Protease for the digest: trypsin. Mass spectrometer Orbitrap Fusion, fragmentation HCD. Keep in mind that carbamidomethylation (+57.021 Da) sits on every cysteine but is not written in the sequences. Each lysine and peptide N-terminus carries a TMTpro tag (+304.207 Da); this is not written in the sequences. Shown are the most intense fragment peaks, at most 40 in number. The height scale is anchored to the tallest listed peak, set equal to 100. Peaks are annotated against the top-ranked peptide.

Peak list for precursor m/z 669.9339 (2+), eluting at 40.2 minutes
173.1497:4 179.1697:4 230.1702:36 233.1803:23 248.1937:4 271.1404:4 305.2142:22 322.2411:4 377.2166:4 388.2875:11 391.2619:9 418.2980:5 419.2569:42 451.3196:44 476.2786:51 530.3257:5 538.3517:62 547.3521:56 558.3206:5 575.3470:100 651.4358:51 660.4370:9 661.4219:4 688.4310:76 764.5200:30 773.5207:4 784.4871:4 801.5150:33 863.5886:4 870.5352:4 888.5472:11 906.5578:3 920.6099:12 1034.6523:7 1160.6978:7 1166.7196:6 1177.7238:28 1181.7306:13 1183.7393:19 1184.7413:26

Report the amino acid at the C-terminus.
Residue: lysine (K).

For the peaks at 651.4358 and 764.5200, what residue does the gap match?
The peaks are 113.0842 apart, matching leucine or isoleucine (L/I) with residue mass 113.0841.

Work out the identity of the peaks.
y1 +K 451.3196, y2 +S 538.3517, y3 +L 651.4358, y4 +I 764.5200, y5 +V 863.5886, y6 +G 920.6099, b1 +N 419.2569, b2 +G 476.2786, b3 +V 575.3470, b4 +I 688.4310, b5 +L 801.5150, b6 +S 888.5472, b3-NH3 558.3206, b5-NH3 784.4871, b6-H2O 870.5352, a1 391.2619, a3 547.3521, a4 660.4370, a5 773.5207, p-NH3^2 661.4219, tag ion 305.2142

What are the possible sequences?
NGVILSK
Probability correct: 99%

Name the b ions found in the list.
b1, b2, b3, b4, b5 and b6.

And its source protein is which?
Transgelin (Tagln, P31232), residues 58 to 64 (not unique: other genes encoding it, 1).